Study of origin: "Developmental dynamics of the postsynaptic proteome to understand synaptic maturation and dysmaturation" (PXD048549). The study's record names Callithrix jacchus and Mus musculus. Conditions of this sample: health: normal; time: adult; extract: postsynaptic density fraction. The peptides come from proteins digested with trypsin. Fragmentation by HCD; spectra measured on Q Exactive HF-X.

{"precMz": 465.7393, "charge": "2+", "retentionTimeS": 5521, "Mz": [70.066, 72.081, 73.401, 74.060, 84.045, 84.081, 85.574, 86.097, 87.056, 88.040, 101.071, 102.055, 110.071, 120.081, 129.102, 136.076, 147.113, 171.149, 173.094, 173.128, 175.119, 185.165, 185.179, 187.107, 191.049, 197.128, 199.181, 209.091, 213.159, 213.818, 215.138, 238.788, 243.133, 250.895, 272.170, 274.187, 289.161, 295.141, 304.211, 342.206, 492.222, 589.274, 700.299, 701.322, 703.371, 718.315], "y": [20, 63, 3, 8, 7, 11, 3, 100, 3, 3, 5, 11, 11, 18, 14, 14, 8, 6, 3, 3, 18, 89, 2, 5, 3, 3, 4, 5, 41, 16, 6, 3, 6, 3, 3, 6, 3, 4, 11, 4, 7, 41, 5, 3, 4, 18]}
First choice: VIEPGC[Carboxymethyl]VR (confidence 0.99)
Mods: carboxymethylation on C6
Chemical formula: C39H67N11O13S
Calculated monoisotopic mass: 929.4641 Da
Cleavages seen: 5 of 7
Residues whose order the peaks leave open: V1-I2, G5-C6
Fragment assignments:
86.097	immonium L/I
185.165	a_2
72.081	immonium V
589.274	y_5
213.159	b_2
70.066	immonium P
718.315	y_6
175.119	y_1
102.055	immonium E
84.045	immonium E-18
492.222	y_4
274.187	y_2
243.133	int. IE
215.138	int. IE-28
295.141	y_5^2